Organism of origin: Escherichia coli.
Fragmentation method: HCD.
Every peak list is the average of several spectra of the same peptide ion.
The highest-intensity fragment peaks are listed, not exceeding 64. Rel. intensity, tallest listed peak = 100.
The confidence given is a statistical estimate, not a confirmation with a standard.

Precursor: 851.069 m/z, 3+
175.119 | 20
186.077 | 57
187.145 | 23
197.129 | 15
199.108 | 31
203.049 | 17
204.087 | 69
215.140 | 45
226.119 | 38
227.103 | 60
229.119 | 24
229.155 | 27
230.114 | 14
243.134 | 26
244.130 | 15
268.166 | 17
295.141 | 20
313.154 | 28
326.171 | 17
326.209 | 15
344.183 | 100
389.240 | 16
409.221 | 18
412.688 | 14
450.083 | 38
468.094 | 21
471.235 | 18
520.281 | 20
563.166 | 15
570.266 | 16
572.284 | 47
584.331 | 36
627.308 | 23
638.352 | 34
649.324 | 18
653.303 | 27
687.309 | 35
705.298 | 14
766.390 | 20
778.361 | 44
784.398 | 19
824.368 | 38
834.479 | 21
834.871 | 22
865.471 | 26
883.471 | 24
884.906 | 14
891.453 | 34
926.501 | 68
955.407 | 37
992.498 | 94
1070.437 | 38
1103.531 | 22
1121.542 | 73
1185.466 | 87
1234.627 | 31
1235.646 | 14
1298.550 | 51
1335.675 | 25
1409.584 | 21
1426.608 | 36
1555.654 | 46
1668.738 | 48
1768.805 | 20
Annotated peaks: 1185.47 y9; 1298.55 y10; 1668.74 y13; 572.28 y4; 1555.65 y12; 824.37 y6; 1070.44 y8; 226.12 b3; 955.41 y7; 1426.61 y11; 687.31 y5; 313.15 b4; 653.30 b7-H2O; 883.47 b9; 834.87 y13 2+; 1409.58 y11-NH3; 175.12 y1; 766.39 b8-H2O; 295.14 b4-H2O; 784.40 b8; 409.22 y3; 570.27 b6; 412.69 y6 2+; 1235.65 b12-H2O; 705.30 y11-NH3 2+
Likeliest peptide: PAGSWATLVLEQIDDMHDYYAR
ID confidence: secure
Modifications: none; Bond coverage: 16 of 21; Source protein: Glutathione/L-cysteine transport system ATP-binding/permease protein CydD (cydD, P29018); Location: 118-139; Order not shown by the fragments: P1-G3, W5-A6, T7-L8, Y20-A21